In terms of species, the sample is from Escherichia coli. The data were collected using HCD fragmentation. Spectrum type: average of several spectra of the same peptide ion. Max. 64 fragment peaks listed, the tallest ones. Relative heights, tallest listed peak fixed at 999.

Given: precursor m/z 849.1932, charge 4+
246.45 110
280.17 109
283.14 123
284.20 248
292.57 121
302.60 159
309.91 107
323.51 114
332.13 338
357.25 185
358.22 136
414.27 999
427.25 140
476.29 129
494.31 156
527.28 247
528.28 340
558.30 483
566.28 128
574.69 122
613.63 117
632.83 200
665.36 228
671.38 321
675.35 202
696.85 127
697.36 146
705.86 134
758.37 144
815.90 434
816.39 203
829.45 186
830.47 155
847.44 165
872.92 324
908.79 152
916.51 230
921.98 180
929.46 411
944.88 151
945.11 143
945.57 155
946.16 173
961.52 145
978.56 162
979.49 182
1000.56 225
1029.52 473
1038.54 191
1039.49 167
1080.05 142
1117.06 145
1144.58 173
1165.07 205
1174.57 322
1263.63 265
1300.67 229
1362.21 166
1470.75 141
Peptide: IIMAEIPSPLGN(+0.98)VTVINGYFPQGESRDHPIK - 90%
Mods: deamidation on N12; Calculated mass: 3392.7439 Da; Intensity explained: 41%; Bond coverage: 13 of 30; Residues the ladder does not order: I1-M3, A4-E5, P7-L10, G11-V13, T14-V15, G18-Y19, P21-Q22, G23-D27, P29-K31
Fragment assignments:
* 558.30 = b5+
* 1029.52 = y18++
* 815.90 = y14++
* 929.46 = y16++
* 332.13 = internal MAE
* 872.92 = y15++
* 671.38 = b6+
* 1263.63 = y11+
* 1165.07 = y21++
* 816.39 = y14++ M+1
* 1038.54 = y9+
* 357.25 = y3+
* 946.16 = y26+++
* 1362.21 = y25++
* 494.31 = y4+
* 697.36 = y12-H2O++ M+1
* 358.22 = b3+
* 705.86 = y12++
* 476.29 = y4-H2O+
* 696.85 = y12-H2O++
* 283.14 = internal PQG